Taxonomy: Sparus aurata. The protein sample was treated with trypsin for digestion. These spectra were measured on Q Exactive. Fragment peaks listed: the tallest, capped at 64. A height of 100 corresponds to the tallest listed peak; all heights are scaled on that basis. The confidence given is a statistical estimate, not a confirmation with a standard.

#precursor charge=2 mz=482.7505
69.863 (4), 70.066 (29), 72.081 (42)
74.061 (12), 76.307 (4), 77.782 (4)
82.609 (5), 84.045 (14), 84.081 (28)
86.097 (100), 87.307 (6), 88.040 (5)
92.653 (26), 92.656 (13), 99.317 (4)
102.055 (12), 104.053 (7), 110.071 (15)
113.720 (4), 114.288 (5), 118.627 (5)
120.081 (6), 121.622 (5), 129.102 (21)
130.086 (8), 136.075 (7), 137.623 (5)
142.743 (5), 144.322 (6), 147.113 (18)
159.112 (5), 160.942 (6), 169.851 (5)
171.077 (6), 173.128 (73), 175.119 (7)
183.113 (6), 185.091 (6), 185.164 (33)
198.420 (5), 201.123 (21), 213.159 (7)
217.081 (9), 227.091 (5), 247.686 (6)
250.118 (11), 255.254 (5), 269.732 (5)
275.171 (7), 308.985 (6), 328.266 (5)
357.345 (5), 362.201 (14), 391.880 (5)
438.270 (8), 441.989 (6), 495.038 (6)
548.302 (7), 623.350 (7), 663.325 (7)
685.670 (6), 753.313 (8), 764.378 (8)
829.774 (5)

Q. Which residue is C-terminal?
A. K (lysine).

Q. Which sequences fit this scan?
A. SLTDSVSGAK
Match probability: 0.99
Also possible: none close

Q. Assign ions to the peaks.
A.
72.081	imm(V)
74.061	imm(T)
84.081	imm(K-NH3)
86.097	imm(L/I)
88.040	imm(D)
129.102	y1-H2O
130.086	y1-NH3
147.113	y1
173.128	a2
183.113	b2-H2O
201.123	b2
217.081	int TD
275.171	y3
362.201	y4
548.302	y6
663.325	y7
764.378	y8